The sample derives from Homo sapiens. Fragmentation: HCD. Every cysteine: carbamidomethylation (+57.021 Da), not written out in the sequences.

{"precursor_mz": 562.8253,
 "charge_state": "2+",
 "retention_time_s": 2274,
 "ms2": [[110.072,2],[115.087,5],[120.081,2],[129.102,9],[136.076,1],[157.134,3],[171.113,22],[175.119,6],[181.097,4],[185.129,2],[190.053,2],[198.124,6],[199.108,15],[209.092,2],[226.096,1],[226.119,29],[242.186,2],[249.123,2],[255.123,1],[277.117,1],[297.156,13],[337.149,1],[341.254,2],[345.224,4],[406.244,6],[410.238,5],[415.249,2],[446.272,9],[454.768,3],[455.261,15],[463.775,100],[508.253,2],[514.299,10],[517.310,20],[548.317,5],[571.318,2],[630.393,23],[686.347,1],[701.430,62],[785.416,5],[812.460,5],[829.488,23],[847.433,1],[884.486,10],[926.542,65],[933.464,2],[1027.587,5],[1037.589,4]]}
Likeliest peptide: PTPQALATGIR
Est. probability: 99%
Other possibilities: nothing close
PTMs: none
Chemical formula: C49H85N15O15
Explained intensity: 88%
Organism: Homo sapiens
Precursor neutral mass: 1123.636 Da
Explained peaks: {"157.134": "int. AL-28", "171.113": "a2", "175.119": "y1", "181.097": "b2-18", "185.129": "int. AL", "198.124": "int. PQ-28", "199.108": "b2", "226.119": "int. PQ", "297.156": "int. PQA", "345.224": "y3", "406.244": "y8-18^2", "410.238": "int. PQAL", "415.249": "y8^2", "446.272": "y4", "454.768": "y9-18^2", "455.261": "y9-17^2", "463.775": "y9^2", "514.299": "y10^2", "517.310": "y5", "630.393": "y6", "701.430": "y7", "812.460": "y8-17", "829.488": "y8", "926.542": "y9", "1027.587": "y10"}